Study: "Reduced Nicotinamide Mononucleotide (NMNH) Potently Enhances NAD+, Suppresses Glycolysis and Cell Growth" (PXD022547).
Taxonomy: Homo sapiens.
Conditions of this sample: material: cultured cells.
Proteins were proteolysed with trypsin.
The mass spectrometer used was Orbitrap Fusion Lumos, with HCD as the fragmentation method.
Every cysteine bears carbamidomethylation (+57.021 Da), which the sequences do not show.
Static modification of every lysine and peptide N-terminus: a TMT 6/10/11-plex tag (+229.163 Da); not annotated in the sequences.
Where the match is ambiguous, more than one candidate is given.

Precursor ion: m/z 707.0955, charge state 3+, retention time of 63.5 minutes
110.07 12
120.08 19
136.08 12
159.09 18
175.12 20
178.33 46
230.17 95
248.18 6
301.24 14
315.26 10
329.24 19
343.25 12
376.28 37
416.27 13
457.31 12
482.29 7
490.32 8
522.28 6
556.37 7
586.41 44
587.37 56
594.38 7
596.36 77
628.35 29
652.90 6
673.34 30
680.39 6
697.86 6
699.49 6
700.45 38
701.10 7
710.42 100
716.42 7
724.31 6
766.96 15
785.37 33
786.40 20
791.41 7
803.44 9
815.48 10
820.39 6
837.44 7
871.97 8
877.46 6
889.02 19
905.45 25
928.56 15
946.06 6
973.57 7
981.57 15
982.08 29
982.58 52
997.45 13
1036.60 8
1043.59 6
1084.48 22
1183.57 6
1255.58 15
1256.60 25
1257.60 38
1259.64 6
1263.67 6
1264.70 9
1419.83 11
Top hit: LGGVKYDIDLPNK (confidence 0.99)
Chemical formula: C89[13C]12H166N19[15N]3O26 | Precursor mass error: -0.5 ppm | Explained intensity: 44% | Cleavages seen: 10 of 12 | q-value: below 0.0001 | From protein: Copper transport protein ATOX1 (ATOX1, O00244) | Measured neutral mass: 2118.265 Da | Order not shown by the fragments: G2-V4
Fragment ions:
m/z 136.08: imm. Y
m/z 230.17: whole tag
m/z 315.26: a1
m/z 343.25: b1
m/z 376.28: y1
m/z 457.31: b5²⁺
m/z 490.32: y2
m/z 556.37: b4
m/z 587.37: y3
m/z 596.36: b7²⁺
m/z 652.90: b8²⁺
m/z 700.45: y4
m/z 701.10: parent-H2O³⁺
m/z 710.42: b9²⁺
m/z 766.96: b10²⁺
m/z 815.48: y5
m/z 889.02: y12²⁺
m/z 928.56: y6
m/z 1043.59: y7
m/z 1419.83: b9
Probable co-eluting peptide: VSPDYNWFR (2+), giving y1 175.12, b2 416.27, b4 628.35, y5 785.37, b5 791.41, b6 905.45, y7 997.45, y8 1084.48